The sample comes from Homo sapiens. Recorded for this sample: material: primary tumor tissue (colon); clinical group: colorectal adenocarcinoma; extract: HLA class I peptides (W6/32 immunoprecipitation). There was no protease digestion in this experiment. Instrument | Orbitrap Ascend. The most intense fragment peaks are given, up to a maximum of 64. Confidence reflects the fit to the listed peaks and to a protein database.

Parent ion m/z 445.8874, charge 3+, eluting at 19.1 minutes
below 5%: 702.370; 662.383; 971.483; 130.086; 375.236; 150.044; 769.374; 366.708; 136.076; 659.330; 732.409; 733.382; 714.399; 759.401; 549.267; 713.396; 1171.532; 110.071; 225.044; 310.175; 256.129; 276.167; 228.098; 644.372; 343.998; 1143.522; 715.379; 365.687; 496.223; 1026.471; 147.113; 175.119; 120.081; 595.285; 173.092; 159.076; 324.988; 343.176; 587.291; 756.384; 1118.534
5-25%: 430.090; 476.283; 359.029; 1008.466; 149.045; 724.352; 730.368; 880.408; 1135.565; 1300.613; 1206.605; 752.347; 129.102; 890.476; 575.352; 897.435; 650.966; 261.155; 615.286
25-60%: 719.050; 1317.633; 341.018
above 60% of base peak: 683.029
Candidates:
* EAFREHQQYK | probable
Elemental formula: C59H86N18O18 | Theoretical neutral mass: 1334.6367 Da | Precursor error: +2.7 ppm | Protein: Epithelial-stromal interaction protein 1 (EPSTI1, Q96J88) | Protein positions: 180-189 | Order taken from the database: F3-Q8
Peak identities:
1008.466: b8-H2O
880.408: b7-H2O
1135.565: y8
1206.605: y9
752.347: b6-H2O
129.102: y1-H2O
615.286: b5-H2O
971.483: y7-NH3
130.086: y1-NH3
136.076: Y immonium
549.267: y4-NH3
1171.532: b9-H2O
110.071: H immonium
310.175: y2
1026.471: b8
147.113: y1
120.081: F immonium
595.285: y9-NH3(2+)
173.092: a2
1118.534: y8-NH3